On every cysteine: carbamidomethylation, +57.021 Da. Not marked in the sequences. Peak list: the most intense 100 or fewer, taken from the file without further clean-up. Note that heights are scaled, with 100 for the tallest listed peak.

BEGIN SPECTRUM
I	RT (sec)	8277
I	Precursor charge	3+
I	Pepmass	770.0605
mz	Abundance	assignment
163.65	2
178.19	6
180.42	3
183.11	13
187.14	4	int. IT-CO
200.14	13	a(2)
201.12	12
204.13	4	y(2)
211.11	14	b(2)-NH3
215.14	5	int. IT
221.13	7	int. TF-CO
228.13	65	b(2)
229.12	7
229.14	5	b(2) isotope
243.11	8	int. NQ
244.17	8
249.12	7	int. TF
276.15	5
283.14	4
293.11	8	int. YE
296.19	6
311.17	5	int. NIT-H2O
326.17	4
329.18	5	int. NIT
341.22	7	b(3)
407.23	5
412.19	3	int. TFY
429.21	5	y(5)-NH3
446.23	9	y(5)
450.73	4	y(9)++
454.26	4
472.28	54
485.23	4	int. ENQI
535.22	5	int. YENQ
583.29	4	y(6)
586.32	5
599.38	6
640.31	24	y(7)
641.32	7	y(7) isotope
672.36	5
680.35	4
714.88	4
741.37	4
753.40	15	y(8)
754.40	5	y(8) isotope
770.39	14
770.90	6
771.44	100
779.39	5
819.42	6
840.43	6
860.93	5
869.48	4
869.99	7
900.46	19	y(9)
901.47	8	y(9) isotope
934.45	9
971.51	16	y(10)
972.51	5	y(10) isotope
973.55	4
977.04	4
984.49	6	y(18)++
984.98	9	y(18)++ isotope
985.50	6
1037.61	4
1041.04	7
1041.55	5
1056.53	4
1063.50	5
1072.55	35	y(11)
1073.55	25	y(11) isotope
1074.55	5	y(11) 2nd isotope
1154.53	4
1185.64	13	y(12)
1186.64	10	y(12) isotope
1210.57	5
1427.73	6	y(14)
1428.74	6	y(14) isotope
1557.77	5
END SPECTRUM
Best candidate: LNITFYENQITAFLGHNGAGK
Match confidence: 0.99
Modifications: none | Formula: C105H158N28O31 | Matched intensity: 52% | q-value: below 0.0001 | From protein: Retinal-specific phospholipid-transporting ATPase ABCA4 (ABCA4, P78363) | Taxon: Homo sapiens | Neutral mass: 2307.160 Da

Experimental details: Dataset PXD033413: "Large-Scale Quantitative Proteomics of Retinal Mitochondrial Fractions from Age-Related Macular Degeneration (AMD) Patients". The sample comes from Homo sapiens. Sample details: material: retinal pigment epithelium, organelle-enriched fraction; clinical group: early AMD (Minnesota Grading System stage 2). Digestion of the proteins employed trypsin. Acquisition instrument: Orbitrap Fusion Lumos.